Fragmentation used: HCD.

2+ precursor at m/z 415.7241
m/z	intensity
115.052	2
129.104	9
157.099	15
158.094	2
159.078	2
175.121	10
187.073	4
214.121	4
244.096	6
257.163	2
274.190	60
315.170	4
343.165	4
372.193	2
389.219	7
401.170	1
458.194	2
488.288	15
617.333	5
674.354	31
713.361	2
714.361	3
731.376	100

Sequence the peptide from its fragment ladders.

The precursor, m/z 415.7241 with charge state 2+, has neutral mass 829.434 Da.

y ions read from the C-terminal end; the starting point is water plus a proton (19.018):
y1 175.121: +156.103 = R
y2 274.190: +99.069 = V
y3 389.219: +115.029 = D
y4 488.288: +99.069 = V
y5 617.333: +129.045 = E
y6 674.354: +57.021 = G
y7 731.376: +57.022 = G
Difference between MH+ and the last y ion: 99.06 = V

From a start of one proton (1.007), the b ions read from the N-terminal end:
b(n) 157.099: +156.092 = tentatively R, or G + V, order unknown
b(n) 214.121: +57.022 = G
b(n) 343.165: +129.044 = E

Record: peptide VGGEVDVR, matched; mass 829.429 Da, calculated.

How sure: secure
Labelled peaks: 115.052 -> int GG; 129.104 -> a2; 157.099 -> b2; 158.094 -> y1-17; 159.078 -> int GE-28; 175.121 -> y1; 187.073 -> int GE; 214.121 -> b3; 244.096 -> int GGE; 257.163 -> y2-17; 274.190 -> y2; 315.170 -> a4; 343.165 -> b4; 372.193 -> y3-17; 389.219 -> y3; 401.170 -> int GEVD; 488.288 -> y4; 617.333 -> y5; 674.354 -> y6; 713.361 -> y7-18; 731.376 -> y7